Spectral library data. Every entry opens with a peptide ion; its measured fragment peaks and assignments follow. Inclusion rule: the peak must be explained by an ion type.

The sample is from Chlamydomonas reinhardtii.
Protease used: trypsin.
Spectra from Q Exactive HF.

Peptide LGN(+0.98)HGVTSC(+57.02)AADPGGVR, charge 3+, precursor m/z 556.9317
  133.043 : 2 = C(cam) immonium
  175.119 : 8 = y1
  243.146 : 7 = y5²⁺
  388.233 : 6 = y4
  423.197 : 4 = b4
  468.256 : 4 = y5-NH3
  485.285 : 100 = y5
  486.226 : 7 = y10-H2O²⁺
  579.292 : 7 = b6
  600.311 : 8 = y6
  662.334 : 5 = b7-H2O
  671.352 : 7 = y7
  680.338 : 5 = b7
  742.382 : 7 = y8
Probability: 90%

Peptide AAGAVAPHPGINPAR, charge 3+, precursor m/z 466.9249
  110.072 : 3 = H immonium
  143.082 : 2 = b2
  175.119 : 6 = y1
  200.104 : 4 = b3
  228.135 : 2 = int(IN)
  235.119 : 8 = int(PH)
  362.705 : 4 = y7²⁺
  431.241 : 5 = y8²⁺
  457.248 : 1 = y4
  479.759 : 2 = y9²⁺
  627.356 : 4 = y6
  707.383 : 4 = y7-NH3
  724.412 : 100 = y7
  861.463 : 10 = y8
  958.523 : 38 = y9
Probability: 99%

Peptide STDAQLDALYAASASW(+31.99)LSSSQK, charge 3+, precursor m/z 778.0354
  136.076 : 16 = Y immonium
  300.156 : 4 = int(LDA)
  362.204 : 8 = y3
  449.237 : 17 = y4
  503.209 : 5 = b5
  536.268 : 32 = y5
  649.348 : 35 = y6
  802.355 : 14 = b8
  850.386 : 11 = y7-NH3
  867.420 : 9 = y7
  915.439 : 29 = b9
  954.454 : 100 = y8
  1025.490 : 47 = y9
  1112.520 : 72 = y10
  1183.564 : 42 = y11
Probability: 90%

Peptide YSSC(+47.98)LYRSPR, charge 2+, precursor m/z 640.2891
  136.076 : 9 = Y immonium
  175.119 : 8 = y1
  223.107 : 3 = a2
  272.171 : 19 = y2
  320.172 : 11 = int(YR)
  330.680 : 4 = y5-H2O²⁺
  339.687 : 100 = y5²⁺
  359.203 : 41 = y3
  396.230 : 70 = y6²⁺
  433.256 : 4 = int(LYR)
  498.279 : 7 = y4-NH3
  515.302 : 5 = y4
  678.369 : 7 = y5
  774.420 : 5 = y6-NH3
  942.448 : 27 = y7
  1029.477 : 43 = y8
  1116.503 : 42 = y9
Probability: 90%